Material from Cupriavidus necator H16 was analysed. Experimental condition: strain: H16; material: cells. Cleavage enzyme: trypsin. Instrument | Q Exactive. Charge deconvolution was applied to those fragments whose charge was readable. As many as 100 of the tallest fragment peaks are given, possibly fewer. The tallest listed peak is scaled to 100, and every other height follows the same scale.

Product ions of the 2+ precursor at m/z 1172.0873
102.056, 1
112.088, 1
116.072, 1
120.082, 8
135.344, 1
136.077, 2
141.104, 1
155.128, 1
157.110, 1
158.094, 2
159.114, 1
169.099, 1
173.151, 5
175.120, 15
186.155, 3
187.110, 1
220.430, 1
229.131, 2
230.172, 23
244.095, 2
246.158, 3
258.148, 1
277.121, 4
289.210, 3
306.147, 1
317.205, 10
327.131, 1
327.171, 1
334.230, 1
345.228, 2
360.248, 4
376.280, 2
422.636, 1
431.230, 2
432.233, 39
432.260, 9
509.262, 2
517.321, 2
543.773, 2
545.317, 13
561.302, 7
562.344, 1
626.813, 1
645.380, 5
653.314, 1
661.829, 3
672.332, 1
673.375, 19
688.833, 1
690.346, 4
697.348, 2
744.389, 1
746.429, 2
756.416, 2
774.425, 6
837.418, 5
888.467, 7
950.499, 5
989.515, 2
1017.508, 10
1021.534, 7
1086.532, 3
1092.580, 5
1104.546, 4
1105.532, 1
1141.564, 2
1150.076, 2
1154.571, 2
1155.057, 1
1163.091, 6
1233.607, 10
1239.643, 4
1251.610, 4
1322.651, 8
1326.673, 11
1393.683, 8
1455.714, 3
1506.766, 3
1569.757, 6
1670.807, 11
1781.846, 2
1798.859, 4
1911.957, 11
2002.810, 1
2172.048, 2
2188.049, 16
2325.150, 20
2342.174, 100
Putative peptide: (tmt)-SDLQTNESFAALFEESVAR (secure)
Formula: C99[13C]4H160N25[15N]O36; Monoisotopic mass: 2342.1593 Da; Cleavages seen: 18 of 18; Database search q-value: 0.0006; Protein match: 30S ribosomal protein S1 (rpsA, Q0KDH6); Position in protein: 2-20; Organism: Cupriavidus necator; Neutral mass: 2342.160 Da; Stretches of unproven order: none
Labelled peaks:
432.233	b2
230.172	cleaved tag
673.375	b4
175.120	y1
545.317	b3
1911.957	y17
1326.673	y12
1670.807	y15
1017.508	b7
317.205	b1
1233.607	b9-H2O
432.260	y4
1393.683	b11
1322.651	b10
120.082	imm F
1021.534	y9
561.302	y5
888.467	b6
1163.091	parent-H2O++
1569.757	y14
774.425	b5
950.499	y8
837.418	y7
1092.580	y10
645.380	a4
690.346	y6
277.121	FE internal
1239.643	y11
1251.610	b9
1798.859	y16
1104.546	b8
289.210	a1
1506.766	b12
246.158	y2
1455.714	y13
1086.532	b8-H2O
1781.846	y16-NH3
989.515	a7
229.131	y2-NH3
756.416	b5-H2O
746.429	a5
517.321	a3
158.094	y1-NH3
244.095	NE internal
345.228	y3
258.148	SVA internal
157.110	y1-H2O
102.056	imm E
187.110	SV internal
159.114	SV-CO internal
306.147	SFA internal
112.088	imm R-NH3
672.332	y6-H2O
169.099	SV-H2O internal